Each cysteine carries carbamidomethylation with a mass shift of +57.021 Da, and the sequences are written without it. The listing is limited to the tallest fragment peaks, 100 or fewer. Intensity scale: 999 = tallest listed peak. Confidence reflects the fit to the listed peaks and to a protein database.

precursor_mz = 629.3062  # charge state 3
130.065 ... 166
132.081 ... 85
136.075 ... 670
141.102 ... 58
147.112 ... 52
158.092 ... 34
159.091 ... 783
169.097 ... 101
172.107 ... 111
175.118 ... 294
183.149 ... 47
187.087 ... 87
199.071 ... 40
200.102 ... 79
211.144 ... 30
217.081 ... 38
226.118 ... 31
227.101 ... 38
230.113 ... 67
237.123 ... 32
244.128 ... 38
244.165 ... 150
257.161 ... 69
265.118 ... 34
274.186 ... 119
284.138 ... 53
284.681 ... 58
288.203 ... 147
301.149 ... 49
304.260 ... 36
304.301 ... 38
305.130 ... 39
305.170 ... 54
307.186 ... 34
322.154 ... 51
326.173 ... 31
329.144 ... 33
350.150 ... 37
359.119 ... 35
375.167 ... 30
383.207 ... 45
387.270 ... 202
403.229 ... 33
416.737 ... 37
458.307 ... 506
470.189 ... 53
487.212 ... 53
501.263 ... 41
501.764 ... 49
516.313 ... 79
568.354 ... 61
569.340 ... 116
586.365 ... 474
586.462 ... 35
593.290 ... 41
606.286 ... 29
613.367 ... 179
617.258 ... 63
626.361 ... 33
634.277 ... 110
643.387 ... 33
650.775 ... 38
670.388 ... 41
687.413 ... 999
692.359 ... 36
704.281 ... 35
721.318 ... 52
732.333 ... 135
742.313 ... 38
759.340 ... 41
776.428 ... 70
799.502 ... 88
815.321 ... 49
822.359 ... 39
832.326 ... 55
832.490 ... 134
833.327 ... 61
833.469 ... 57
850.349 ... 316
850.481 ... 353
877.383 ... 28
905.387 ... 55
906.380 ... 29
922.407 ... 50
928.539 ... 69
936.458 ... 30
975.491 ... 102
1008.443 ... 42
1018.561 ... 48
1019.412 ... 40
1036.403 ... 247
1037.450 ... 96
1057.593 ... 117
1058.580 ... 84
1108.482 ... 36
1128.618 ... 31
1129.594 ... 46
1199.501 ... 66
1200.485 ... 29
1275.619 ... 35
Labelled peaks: y1 +R = 175.12; y2 +V = 274.19; y3 +I = 387.27; y4 +A = 458.31; y5 +Q = 586.37; y6 +T = 687.41; y7 +Y = 850.48; b2 +KD = 244.13; b3^2 +E = 187.09; b4 +N = 487.21; b5 +F = 634.28; b6 +S = 721.32; b7 +E = 850.35; b9 +WY = 1199.50; b10^2 +T = 650.78; y1-17 = 158.09; y2-17 = 257.16; y5-17 = 569.34; y6-17 = 670.39; y7-18^2 = 416.74; b2-18 = 226.12; b2-17 = 227.10; b4-17 = 470.19; b5-17 = 617.26; b6-17 = 704.28; b7-17 = 833.33; b8-17 = 1019.41; a5 = 606.29; a7 = 822.36; internal QA-28 = 172.11; internal SE-18 = 199.07; internal QA = 200.10; internal SE = 217.08; internal TQ = 230.11; internal YT-28 = 237.12; internal YT = 265.12; internal TQA = 301.15; internal WY-28 = 322.15; internal WY = 350.15; internal DEN = 359.12; immonium Y = 136.08; immonium W = 159.09
Match: KDENFSEWYTQAIVR
Chance of being right: 99%
Close rivals: n/a
Modifications: none
Formula: C85H124N22O27
Monoisotopic mass: 1884.9006 Da
Error: -2.0 ppm
Share of listed intensity explained: 63%
Backbone bonds with an ion: 13 of 14
Source protein: proline--tRNA ligase (TGGT1_219850, S7V2A6)
Residues: 338-352
Neutral mass: 1884.897 Da
Residues the ladder does not order: K1-D2

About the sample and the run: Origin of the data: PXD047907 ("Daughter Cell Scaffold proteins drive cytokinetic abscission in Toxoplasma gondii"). Sample source (organism): Toxoplasma gondii GT1. The study characterises Daughter Cell Scaffold proteins (DCS1, DCS2, PP2A-B2/DCS3) needed for cytokinetic abscission in Toxoplasma gondii tachyzoites. HA-tagged auxin-degradable strains and the parental Tir1 strain were used in anti-HA co-immunoprecipitations, with input and bound fractions analysed by mass spectrometry to find interacting partners. Conditions of this sample: material: tachyzoites. The protease used was trypsin. The mass spectrometer was Q Exactive.